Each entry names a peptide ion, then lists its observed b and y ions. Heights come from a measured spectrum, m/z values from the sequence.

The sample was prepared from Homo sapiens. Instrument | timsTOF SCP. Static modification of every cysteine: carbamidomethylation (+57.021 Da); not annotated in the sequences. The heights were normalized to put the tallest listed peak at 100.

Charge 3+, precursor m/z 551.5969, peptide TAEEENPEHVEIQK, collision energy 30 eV
> 740.849 100 (y12++)
> 490.264 79 (y8++)
> 377.216 36 (y6++)
> 560.220 30 (b5+)
> 776.368 29 (y13++)
> 568.746 25 (b10++)
> 517.298 25 (y4+)
> 547.285 25 (y9++)
> 979.521 23 (y8+)
> 275.171 22 (y2+)
> 676.328 19 (y11++)
> 302.135 19 (b3+)
> 616.366 18 (y5+)
> 1037.417 17 (b9+)
> 611.807 17 (y10++)
> 441.738 16 (y7++)
> 388.255 16 (y3+)
> 882.468 16 (y7+)
> 431.177 15 (b4+)
> 753.425 15 (y6+)
> 633.268 14 (b11++)
> 1222.606 13 (y10+)
> 771.316 12 (b7+)
> 674.263 8 (b6+)
> 1093.564 7 (y9+)

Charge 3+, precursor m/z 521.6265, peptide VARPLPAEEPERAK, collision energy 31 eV
> 600.346 100 (y5+)
> 537.351 41 (b5+)
> 729.389 27 (y6+)
> 834.483 20 (b8+)
> 705.441 17 (b7+)
> 503.294 17 (y4+)
> 269.179 13 (b5++)
> 732.402 13 (y13++)
> 353.224 13 (b7++)
> 858.432 12 (y7+)
> 300.677 10 (y5++)
> 374.251 9 (y3+)
> 365.198 7 (y6++)
> 317.705 6 (b6++)
> 417.745 6 (b8++)
> 465.238 6 (y8++)
> 327.214 6 (b3+)
> 570.306 6 (y10++)
> 424.267 6 (b4+)
> 708.883 5 (b13++)
> 696.883 5 (y12++)
> 482.267 5 (b9++)
> 929.469 5 (y8+)
> 513.764 5 (y9++)
> 429.719 4 (y7++)
> 673.365 3 (b12++)
> 618.833 3 (y11++)
> 634.404 3 (b6+)
> 1189.621 3 (b11+)
> 963.526 2 (b9+)
> 1236.658 2 (y11+)
> 1026.521 1 (y9+)

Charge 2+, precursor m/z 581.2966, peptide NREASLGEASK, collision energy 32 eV
> 234.145 100 (y2+)
> 491.246 95 (y5+)
> 305.182 95 (y3+)
> 728.369 88 (b7+)
> 558.263 82 (b5+)
> 691.362 67 (y7+)
> 400.194 61 (b3+)
> 762.399 61 (y8+)
> 671.347 59 (b6+)
> 928.448 52 (b9+)
> 604.330 51 (y6+)
> 857.411 45 (b8+)
> 434.225 44 (y4+)
> 1015.480 41 (b10+)

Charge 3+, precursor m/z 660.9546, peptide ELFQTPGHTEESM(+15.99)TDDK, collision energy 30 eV
> 681.778 100 (y12++)
> 796.331 95 (y14++)
> 506.248 89 (b9++)
> 262.140 85 (y2+)
> 478.214 83 (y4+)
> 732.301 80 (y13++)
> 869.865 75 (y15++)
> 625.250 74 (y5+)
> 604.740 67 (y10++)
> 390.202 62 (b3+)
> 970.367 53 (y8+)
> 1362.548 52 (y12+)
> 243.134 49 (b2+)
> 377.167 48 (y3+)
> 712.282 39 (y6+)
> 841.324 21 (y7+)
> 518.261 8 (b4+)

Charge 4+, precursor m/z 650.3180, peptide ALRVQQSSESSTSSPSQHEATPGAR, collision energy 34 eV
> 713.339 100 (y14++)
> 619.300 84 (y12++)
> 637.820 71 (b12++)
> 568.357 70 (b5+)
> 575.784 61 (y11++)
> 392.227 61 (b7++)
> 800.372 59 (y16++)
> 400.230 58 (y4+)
> 662.816 52 (y13++)
> 483.741 50 (y9++)
> 500.265 49 (b9++)
> 527.257 48 (y10++)
> 341.230 47 (b3+)
> 440.298 47 (b4+)
> 303.178 43 (y3+)
> 756.856 43 (y15++)
> 701.358 41 (y7+)
> 543.781 40 (b10++)
> 435.743 40 (b8++)
> 419.712 37 (y8++)
> 501.278 37 (y5+)
> 838.417 36 (y8+)
> 572.315 35 (y6+)
> 696.415 35 (b6+)
> 783.447 25 (b7+)
> 1150.560 23 (y11+)
> 1086.554 20 (b10+)
> 870.479 18 (b8+)
> 864.893 17 (y17++)
> 999.522 13 (b9+)
> 908.409 9 (y18++)

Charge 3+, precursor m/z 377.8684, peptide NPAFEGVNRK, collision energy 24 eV
> 460.751 100 (y8++)
> 425.233 65 (y7++)
> 303.214 59 (y2+)
> 573.347 44 (y5+)
> 417.257 39 (y3+)
> 516.325 37 (y4+)
> 702.389 28 (y6+)

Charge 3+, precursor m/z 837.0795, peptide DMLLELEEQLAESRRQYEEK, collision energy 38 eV
> 548.281 100 (y8++)
> 360.159 85 (b3+)
> 473.243 84 (b4+)
> 247.075 81 (b2+)
> 897.935 76 (y14++)
> 1075.540 71 (y17++)
> 833.413 67 (y13++)
> 1018.998 58 (y16++)
> 715.370 58 (b6+)
> 1053.020 58 (b17++)
> 954.477 52 (y15++)
> 1132.082 51 (y18++)
> 844.412 34 (b7+)
> 602.285 32 (b5+)
> 276.155 20 (y2+)